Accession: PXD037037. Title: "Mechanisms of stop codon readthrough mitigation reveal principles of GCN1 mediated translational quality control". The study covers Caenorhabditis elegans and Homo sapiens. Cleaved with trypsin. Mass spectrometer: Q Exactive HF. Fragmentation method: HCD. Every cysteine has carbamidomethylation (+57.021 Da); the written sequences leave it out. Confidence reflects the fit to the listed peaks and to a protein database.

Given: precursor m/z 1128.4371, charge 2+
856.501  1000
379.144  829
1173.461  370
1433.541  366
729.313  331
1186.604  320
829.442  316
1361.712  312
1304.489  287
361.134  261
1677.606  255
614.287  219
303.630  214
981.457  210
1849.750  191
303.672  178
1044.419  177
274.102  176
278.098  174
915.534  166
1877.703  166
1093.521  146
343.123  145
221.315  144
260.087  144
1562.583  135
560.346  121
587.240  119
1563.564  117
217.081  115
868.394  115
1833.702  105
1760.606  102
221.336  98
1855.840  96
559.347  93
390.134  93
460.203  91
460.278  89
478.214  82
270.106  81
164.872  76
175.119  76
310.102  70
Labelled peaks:
278.098	y3
379.144	y4
478.214	y5
614.287	b6
729.313	b7
1044.419	b10
1173.461	b11
587.240	b11(2+)
1304.489	b12
1433.541	b13
1562.583	b14
1677.606	b15
260.087	y3-H2O
361.134	y4-H2O
460.203	y5-H2O
217.081	int TD
274.102	int TN[+0.9840]G
390.134	int EEM
Candidate peptides:
#1 RSGPTDDGEEEMEEDTVTN[+0.9840]GS (prob. 0.95)
Modified residues: deamidation on N19 | Formula: C86H134N24O45S | Matched intensity: 47% | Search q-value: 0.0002 | Protein match: U2 small nuclear ribonucleoprotein A' (SNRPA1, P09661) | Taxon: Homo sapiens | Neutral mass: 2254.860 Da | Residues whose order the peaks leave open: R1-D6, G8-E10, N19-S21